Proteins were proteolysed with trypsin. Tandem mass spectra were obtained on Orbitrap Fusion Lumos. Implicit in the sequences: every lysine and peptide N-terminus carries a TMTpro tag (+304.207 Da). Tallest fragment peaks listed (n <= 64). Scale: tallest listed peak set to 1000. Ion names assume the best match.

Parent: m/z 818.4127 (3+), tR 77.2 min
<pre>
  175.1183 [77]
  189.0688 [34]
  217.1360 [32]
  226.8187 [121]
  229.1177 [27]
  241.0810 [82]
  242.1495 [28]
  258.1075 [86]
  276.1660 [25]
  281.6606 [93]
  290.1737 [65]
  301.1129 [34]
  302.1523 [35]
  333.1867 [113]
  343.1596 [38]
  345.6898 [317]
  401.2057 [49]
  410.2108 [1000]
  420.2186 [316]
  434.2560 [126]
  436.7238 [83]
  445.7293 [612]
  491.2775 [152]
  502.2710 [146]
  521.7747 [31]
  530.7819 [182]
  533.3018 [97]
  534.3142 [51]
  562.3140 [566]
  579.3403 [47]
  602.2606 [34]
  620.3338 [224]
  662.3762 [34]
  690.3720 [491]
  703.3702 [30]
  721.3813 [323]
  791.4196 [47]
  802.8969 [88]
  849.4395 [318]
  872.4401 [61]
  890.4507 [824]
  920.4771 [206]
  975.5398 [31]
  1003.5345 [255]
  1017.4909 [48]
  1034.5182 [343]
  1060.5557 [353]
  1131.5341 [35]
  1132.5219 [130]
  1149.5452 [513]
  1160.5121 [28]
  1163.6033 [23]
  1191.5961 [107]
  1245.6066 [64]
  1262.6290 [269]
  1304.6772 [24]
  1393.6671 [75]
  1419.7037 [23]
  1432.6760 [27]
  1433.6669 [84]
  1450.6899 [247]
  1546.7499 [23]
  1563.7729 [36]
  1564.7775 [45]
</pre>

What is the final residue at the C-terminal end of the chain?
Arginine, i.e. R.

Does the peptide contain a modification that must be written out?
Modifications to report: none.

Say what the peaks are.
| m/z | ion |
|---|---|
| 890.4507 | b6 |
| 562.3140 | b3 |
| 1149.5452 | y11 |
| 690.3720 | b4 |
| 1060.5557 | b8 |
| 1034.5182 | y10 |
| 721.3813 | y7 |
| 849.4395 | y8 |
| 420.2186 | y4 |
| 1262.6290 | y12 |
| 1003.5345 | b7 |
| 1450.6899 | y14 |
| 620.3338 | y6 |
| 920.4771 | y9 |
| 491.2775 | b2 |
| 1132.5219 | y11-NH3 |
| 434.2560 | b1 |
| 333.1867 | y3 |
| 1191.5961 | b9 |
| 533.3018 | y5 |
| 258.1075 | int(QE) |
| 1433.6669 | y14-NH3 |
| 175.1183 | y1 |
| 1393.6671 | y13 |
| 1245.6066 | y12-NH3 |
| 872.4401 | b6-H2O |
| 534.3142 | a3 |
| 1017.4909 | y10-NH3 |
| 1564.7775 | y15 isotope |
| 343.1596 | int(LDN) |
| 1563.7729 | y15 |
| 302.1523 | int(LGM) |
| 1131.5341 | y11-H2O |
| 662.3762 | a4 |
| 189.0688 | int(GM) |
| 301.1129 | int(DNA) |
| 975.5398 | a7 |
| 703.3702 | y7-H2O |
| 242.1495 | int(ALG) |
| 1432.6760 | y14-H2O |
| 229.1177 | int(LD) |
| 276.1660 | y2 |
| 1304.6772 | b10 |
| 1546.7499 | y15-NH3 |
| 1163.6033 | a9 |
| 1419.7037 | b11 |

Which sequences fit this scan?
EGAQEALGMLDNAQTSISGTR
Match probability: 99%

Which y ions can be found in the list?
y1, y2, y3, y4, y5, y6, y7, y8, y9, y10, y11, y12, y13, y14 and y15.

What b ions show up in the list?
b1, b2, b3, b4, b6, b7, b8, b9, b10 and b11.

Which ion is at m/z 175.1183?
The peak at m/z 175.1183 belongs to y1, i.e. the last residue (R), charge 1+.